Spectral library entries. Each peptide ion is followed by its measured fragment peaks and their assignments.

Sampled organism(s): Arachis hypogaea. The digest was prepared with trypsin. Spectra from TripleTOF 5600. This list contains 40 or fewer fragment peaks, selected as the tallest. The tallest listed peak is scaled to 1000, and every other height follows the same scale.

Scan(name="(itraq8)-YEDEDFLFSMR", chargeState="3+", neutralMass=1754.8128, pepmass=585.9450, peakList={
    110.071: 265,
    136.075: (783, "imm Y"),
    138.035: 489,
    140.051: 399,
    141.094: 235,
    145.107: 371,
    175.118: (499, "y1"),
    201.172: 265,
    201.184: 515,
    219.187: 385,
    223.105: 413,
    255.085: 766,
    259.092: 910,
    275.141: 645,
    305.211: (308, "tag ion"),
    393.185: (253, "y3"),
    393.203: 252,
    404.287: 250,
    420.233: 473,
    451.303: 471,
    451.318: 1000,
    461.203: 266,
    468.278: (293, "b1"),
    540.257: (719, "y4"),
    597.315: (352, "b2"),
    598.381: 630,
    598.406: 410,
    606.292: 339,
    606.317: 280,
    653.325: 308,
    662.358: 296,
    712.321: 241,
    712.344: (336, "b3"),
    728.415: 312,
    766.427: 396,
    768.482: 310,
    801.416: 286,
    832.433: 315,
    957.425: 355,
    1171.538: 425
})
Estimated confidence: 99%

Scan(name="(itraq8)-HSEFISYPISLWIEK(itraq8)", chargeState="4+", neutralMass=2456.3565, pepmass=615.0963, peakList={
    130.064: 115,
    132.081: 135,
    136.074: (333, "imm Y"),
    143.102: 115,
    159.091: (1000, "imm W"),
    183.148: 204,
    201.182: 289,
    219.188: 174,
    280.165: (474, "int PIS-18"),
    298.179: (182, "int PIS"),
    305.212: (88, "tag ion"),
    442.264: (160, "b1"),
    442.281: 136,
    451.318: (514, "y1"),
    503.272: (196, "b6^2+"),
    529.308: (89, "b2"),
    562.357: (177, "y2-18"),
    580.365: (742, "y2"),
    581.380: 106,
    658.342: (171, "b3"),
    658.351: 135,
    693.428: 142,
    693.449: (322, "y3"),
    724.376: (97, "b10-18^2+"),
    777.415: 94,
    805.415: (407, "b4"),
    879.505: 94,
    918.488: 113,
    918.503: (142, "b5"),
    987.505: 103,
    987.523: (655, "b6-18"),
    987.533: 308,
    1005.537: (173, "b6"),
    1150.564: 165,
    1150.583: (288, "b7-18"),
    1150.606: 158,
    1168.570: 178,
    1168.605: (158, "b7"),
    1168.608: 140,
    1265.648: (93, "b8")
})
Estimated confidence: 99%